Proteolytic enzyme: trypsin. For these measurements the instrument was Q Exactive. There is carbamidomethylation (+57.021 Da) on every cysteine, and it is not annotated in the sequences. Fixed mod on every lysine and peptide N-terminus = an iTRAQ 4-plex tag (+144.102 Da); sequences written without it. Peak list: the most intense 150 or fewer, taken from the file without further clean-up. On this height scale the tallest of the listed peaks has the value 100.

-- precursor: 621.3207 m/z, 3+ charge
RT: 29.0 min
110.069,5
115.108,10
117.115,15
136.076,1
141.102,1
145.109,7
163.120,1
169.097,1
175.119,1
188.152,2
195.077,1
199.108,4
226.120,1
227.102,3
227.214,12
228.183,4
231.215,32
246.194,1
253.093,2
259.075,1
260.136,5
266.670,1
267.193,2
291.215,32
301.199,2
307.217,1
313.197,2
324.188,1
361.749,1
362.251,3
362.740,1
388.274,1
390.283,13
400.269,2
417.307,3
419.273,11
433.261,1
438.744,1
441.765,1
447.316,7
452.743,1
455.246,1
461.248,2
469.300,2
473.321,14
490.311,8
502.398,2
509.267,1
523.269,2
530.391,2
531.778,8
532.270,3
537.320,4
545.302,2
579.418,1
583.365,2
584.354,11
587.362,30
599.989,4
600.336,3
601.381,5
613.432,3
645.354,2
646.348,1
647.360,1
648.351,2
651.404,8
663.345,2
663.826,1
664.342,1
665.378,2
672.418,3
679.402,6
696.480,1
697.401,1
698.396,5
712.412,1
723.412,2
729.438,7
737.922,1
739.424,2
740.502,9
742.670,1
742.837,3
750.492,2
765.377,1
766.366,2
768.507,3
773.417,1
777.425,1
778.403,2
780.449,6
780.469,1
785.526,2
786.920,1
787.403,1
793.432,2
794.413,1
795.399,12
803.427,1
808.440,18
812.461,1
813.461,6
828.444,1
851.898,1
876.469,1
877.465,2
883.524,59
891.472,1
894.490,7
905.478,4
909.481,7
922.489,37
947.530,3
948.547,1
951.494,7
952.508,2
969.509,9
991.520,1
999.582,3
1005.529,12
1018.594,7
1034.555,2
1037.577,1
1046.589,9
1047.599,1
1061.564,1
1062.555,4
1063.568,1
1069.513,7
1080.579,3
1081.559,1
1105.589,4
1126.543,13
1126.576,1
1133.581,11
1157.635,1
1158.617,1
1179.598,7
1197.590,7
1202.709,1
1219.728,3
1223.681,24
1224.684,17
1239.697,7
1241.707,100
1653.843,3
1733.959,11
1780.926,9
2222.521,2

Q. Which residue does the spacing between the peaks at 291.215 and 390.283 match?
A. The residue mass of valine (V) is 99.068, which matches the gap of 99.068.

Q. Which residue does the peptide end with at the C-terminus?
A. K, that is, lysine.

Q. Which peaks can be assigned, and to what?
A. tag reporter (115.108) | tag reporter (117.115) | intact tag (145.109) | b1 (260.136) | b2^2 (266.670) | y1 (291.215) | y2 (390.283) | b5-H2O^2 (452.743) | y3-CH4SO (473.321) | y3 (537.320) | precursor-CH4SO^3 (599.989) | y4-CH4SO (601.381) | y4-NH3 (648.351) | a3 (651.404) | y4 (665.378) | y5-CH4SO (672.418) | b3 (679.402) | y6-CH4SO (729.438) | a4 (780.449) | y6 (793.432) | b4 (808.440) | y7-CH4SO (876.469) | a5 (894.490) | b5 (922.489) | b6-CH4SO (1005.529) | b6 (1069.513) | b7 (1126.543) | b8-CH4SO (1133.581) | b8 (1197.590)

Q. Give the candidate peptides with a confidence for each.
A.
1. DKFENM[+15.9949]GAQM[+15.9949]VK	99%

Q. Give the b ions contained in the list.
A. b1, b2, b3, b4, b5, b6, b7 and b8.

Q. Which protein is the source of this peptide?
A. Chaperonin GroEL (groEL, P29842), residues 64 to 75; the same sequence is also encoded elsewhere (other genes: 2).

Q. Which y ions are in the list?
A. y1, y2, y3, y4 and y6.